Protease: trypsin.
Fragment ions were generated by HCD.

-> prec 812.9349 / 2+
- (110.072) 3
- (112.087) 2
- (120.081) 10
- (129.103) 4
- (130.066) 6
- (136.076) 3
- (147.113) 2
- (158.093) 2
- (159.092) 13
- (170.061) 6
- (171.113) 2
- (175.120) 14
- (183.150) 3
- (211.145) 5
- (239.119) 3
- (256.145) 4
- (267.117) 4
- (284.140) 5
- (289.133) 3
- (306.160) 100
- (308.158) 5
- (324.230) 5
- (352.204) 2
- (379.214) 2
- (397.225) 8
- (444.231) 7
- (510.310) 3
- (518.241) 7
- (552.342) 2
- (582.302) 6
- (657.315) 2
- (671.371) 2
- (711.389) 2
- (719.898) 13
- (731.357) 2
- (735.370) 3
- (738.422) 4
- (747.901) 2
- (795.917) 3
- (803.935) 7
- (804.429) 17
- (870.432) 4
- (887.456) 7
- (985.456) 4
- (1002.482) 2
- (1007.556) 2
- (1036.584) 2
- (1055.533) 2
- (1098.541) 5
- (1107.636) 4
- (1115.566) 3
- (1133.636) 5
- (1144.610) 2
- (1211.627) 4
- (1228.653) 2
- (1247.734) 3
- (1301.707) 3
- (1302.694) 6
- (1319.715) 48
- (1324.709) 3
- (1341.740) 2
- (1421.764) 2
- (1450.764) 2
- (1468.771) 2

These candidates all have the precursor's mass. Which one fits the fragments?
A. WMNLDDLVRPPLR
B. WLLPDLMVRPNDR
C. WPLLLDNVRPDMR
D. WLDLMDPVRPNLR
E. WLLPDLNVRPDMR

The answer is C.

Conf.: 99%
Peak annotations:
112.087: R-NH3 immonium
158.093: y1-NH3
159.092: W immonium
175.120: y1
183.150: PL-CO internal
211.145: PL internal
256.145: a2
284.140: b2
289.133: y2-NH3
306.160: y2
324.230: PLL internal
379.214: b3-H2O
397.225: b3
444.231: y7(2+)
510.310: b4
518.241: y4
552.342: PLLLD internal
657.315: y5-NH3
671.371: y11(2+)
711.389: y12-NH3(2+)
719.898: y12(2+)
738.422: b6
803.935: p-H2O(2+)
804.429: p-NH3(2+)
870.432: y7-NH3
887.456: y7
985.456: y8-NH3
1002.482: y8
1098.541: y9-NH3
1107.636: b9
1115.566: y9
1211.627: y10-NH3
1228.653: y10
1301.707: b11-H2O
1302.694: b11-NH3
1319.715: b11
1324.709: y11-NH3
1341.740: y11
1421.764: y12-NH3
1450.764: b12